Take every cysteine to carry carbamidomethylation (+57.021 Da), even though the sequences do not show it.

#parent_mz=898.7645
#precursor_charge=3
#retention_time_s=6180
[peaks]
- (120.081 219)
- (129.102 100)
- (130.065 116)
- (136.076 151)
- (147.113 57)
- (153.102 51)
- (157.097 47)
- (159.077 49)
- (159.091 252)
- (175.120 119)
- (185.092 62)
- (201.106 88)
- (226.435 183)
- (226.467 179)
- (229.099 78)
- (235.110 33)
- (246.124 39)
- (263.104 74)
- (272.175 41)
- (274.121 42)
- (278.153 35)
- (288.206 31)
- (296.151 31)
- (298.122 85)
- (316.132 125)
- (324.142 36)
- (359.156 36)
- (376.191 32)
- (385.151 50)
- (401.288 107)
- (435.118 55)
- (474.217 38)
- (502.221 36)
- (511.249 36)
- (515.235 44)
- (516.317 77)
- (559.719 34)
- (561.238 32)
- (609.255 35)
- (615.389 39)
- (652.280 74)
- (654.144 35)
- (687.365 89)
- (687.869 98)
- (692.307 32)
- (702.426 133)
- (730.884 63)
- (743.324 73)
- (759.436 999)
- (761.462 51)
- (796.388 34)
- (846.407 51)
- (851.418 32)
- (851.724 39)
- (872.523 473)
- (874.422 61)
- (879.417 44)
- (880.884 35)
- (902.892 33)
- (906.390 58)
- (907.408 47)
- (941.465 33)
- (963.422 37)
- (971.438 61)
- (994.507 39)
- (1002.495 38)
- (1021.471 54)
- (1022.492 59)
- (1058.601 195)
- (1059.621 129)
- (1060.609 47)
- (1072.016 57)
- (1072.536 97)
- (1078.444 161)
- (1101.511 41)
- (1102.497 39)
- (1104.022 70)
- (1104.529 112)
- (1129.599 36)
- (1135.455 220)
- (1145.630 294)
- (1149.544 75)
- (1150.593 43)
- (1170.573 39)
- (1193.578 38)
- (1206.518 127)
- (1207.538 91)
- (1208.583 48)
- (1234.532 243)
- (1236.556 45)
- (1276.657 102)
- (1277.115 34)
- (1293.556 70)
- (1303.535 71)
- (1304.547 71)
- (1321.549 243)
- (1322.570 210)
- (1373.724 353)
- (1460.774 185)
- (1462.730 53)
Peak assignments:
int(GV-28)	129.102
Imm-Y	136.076
int(GV)	157.097
Imm-W	159.091
y1	175.120
int(SP)	185.092
int(PM-28)	201.106
int(PM)	229.099
int(SW-28)	246.124
int(SW)	274.121
y2	288.206
int(SPM-18)	298.122
int(SPM)	316.132
int(DGVS)	359.156
y3	401.288
b4	515.235
y4	516.317
b10-17(2+)	559.719
b11-17(2+)	609.255
y5	615.389
b12-18(2+)	652.280
y12(2+)	687.365
y12(2+) M+1	687.869
y6	702.426
y13(2+)	730.884
b6	743.324
y7	759.436
y8	872.523
b16-18(2+)	902.892
b7	906.390
b8	963.422
y9	1058.601
b9	1078.444
b10	1135.455
y10	1145.630
b11	1234.532
y11	1276.657
a12	1293.556
b12-18	1303.535
b12-17	1304.547
b12	1321.549
y12	1373.724
y13	1460.774
Peptide candidates: {"GRWDNNYGDGVSPMSWIGSVDILR": "near certain"}
Chemical formula: C118H176N34O37S; Theoretical neutral mass: 2693.2656 Da; Mass error: +2.2 ppm; Matched intensity: 63%; Source protein: Protein-glutamine gamma-glutamyltransferase 2 (TGM2, P21980); Protein positions: 239-262; Protein's organism: Homo sapiens; Precursor neutral mass: 2693.272 Da; Cleavage: one end was not made by the enzyme; Stretches of unproven order: G1-D4

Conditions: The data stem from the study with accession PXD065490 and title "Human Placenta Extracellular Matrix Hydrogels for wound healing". Species sampled: Homo sapiens. Sample details: material: decellularized placental extracellular matrix. Proteins were digested with trypsin. For these measurements the instrument was Orbitrap Exploris 480.